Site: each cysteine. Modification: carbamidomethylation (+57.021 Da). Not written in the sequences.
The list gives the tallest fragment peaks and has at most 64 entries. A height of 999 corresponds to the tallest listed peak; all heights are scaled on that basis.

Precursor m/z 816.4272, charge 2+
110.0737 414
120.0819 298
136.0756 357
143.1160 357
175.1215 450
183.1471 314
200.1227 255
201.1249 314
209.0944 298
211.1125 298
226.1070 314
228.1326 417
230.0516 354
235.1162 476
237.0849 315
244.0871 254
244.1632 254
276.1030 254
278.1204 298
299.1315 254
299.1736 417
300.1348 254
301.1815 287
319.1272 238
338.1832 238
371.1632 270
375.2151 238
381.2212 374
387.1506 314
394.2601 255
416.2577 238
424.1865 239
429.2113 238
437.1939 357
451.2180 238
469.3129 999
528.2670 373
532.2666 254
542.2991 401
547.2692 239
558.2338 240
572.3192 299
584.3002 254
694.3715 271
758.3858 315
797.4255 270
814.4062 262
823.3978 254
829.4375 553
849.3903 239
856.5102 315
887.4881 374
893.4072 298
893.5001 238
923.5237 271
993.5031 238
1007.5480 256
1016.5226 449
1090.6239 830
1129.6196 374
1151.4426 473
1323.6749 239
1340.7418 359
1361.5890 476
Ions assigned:
ion	m/z
y1	175.1215
b2	228.1326
y3	416.2577
y12-NH3 2+	758.3858
y7	887.4881
y8	1016.5226
y9	1129.6196
Proposed sequence: VQM(ox)QLETELQQLR (confidence 90%)
Molecular formula: C68H118N20O24S
Calculated monoisotopic mass: 1630.8349 Da
Backbone bonds with an ion: 6 of 12
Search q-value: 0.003
Protein: Coiled-coil domain-containing protein 136 (Ccdc136, Q3TVA9)
Species: Mus musculus

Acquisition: Material from Mus musculus was analysed. Sample conditions: material: testis; genotype: PRSS37-EGFP knock-in heterozygous; extract: anti-GFP immunoprecipitation. Protease: trypsin. What were the spectra measured on? TripleTOF 5600.